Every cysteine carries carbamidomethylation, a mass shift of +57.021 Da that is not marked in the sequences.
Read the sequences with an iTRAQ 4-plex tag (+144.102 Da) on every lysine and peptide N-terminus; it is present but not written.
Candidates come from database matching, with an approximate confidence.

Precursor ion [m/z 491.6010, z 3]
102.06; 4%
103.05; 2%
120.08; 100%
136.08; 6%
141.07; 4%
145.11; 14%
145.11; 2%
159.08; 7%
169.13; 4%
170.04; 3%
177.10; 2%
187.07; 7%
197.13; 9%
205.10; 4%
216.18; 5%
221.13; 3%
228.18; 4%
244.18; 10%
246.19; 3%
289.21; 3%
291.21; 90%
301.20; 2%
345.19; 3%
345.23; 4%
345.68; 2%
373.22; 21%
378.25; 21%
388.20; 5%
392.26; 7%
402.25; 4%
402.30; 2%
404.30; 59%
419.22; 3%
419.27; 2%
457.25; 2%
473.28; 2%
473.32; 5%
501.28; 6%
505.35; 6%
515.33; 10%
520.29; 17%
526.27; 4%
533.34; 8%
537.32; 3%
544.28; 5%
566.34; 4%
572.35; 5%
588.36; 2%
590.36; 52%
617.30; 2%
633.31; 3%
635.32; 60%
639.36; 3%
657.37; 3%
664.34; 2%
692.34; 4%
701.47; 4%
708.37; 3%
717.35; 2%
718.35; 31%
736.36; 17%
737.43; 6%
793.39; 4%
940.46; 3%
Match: VEFDTFGELK [99%]
Mods: only the fixed ones | Theoretical neutral mass: 1471.7802 Da | Mass error: +0.6 ppm | Explained intensity: 77% | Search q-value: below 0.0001 | Source protein: Fumarate hydratase, mitochondrial (Fh, P97807) | Residues: 49-58 | Observed mass: 1471.781 Da | Residues whose order the peaks leave open: none
Identified fragments: {"102.06": "imm(E)", "120.08": "imm(F)", "145.11": "tag ion", "159.08": "int GE-CO", "177.10": "int FG-CO", "187.07": "int GE", "205.10": "int FG", "216.18": "a1", "244.18": "b1", "291.21": "y1", "345.23": "a2", "373.22": "b2", "404.30": "y2", "515.33": "y3-H2O", "520.29": "b3", "533.34": "y3", "572.35": "y4-H2O", "590.36": "y4", "617.30": "b4-H2O", "635.32": "b4", "708.37": "a5", "718.35": "b5-H2O", "736.36": "b5", "737.43": "y5", "940.46": "b7"}

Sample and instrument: Origin (species): Mus musculus. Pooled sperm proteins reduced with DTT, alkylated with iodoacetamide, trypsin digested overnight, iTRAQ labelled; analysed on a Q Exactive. Experimental condition: material: sperm; itraq mix: Cmtm4 knockout and wild type. The peptides come from proteins digested with trypsin. For these measurements the instrument was Q Exactive.